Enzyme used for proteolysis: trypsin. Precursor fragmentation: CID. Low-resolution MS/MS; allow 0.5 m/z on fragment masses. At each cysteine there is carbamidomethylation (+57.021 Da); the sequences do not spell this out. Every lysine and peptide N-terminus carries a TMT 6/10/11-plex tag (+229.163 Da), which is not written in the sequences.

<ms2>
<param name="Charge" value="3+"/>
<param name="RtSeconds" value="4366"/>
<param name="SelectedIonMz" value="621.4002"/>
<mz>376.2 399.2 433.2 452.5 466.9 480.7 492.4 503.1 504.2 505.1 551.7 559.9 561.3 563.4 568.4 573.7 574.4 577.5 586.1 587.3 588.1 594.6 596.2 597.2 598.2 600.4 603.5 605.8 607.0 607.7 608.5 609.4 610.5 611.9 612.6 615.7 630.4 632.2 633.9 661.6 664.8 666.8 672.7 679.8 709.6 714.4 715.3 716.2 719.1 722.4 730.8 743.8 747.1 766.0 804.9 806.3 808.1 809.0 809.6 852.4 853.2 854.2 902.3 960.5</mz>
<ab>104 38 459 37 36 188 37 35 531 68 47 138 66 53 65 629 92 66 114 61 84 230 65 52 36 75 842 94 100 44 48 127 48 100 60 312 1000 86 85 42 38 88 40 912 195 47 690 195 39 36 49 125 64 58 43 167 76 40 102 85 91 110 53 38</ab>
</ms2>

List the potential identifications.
{"KPIYWIVAGK": "high"}

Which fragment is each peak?
mz,ion
630.4,b6++
679.8,b7++
603.5,y4
715.3,b8++
573.7,b5++
504.2,y3
433.2,y2
615.7,parent-H2O+++
480.7,b4++
743.8,b9++
376.2,y1
505.1,y3 isotope
960.5,b4

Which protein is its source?
Syndetin (Vps50, Q8CI71), residues 778 to 787.

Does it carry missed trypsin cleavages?
Missed cleavages: none.

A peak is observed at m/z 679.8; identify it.
At m/z 679.8: b7++, corresponding to the first 7 residues (KPIYWIV), charge 2+.

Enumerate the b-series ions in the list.
b4, b5, b6, b7, b8 and b9.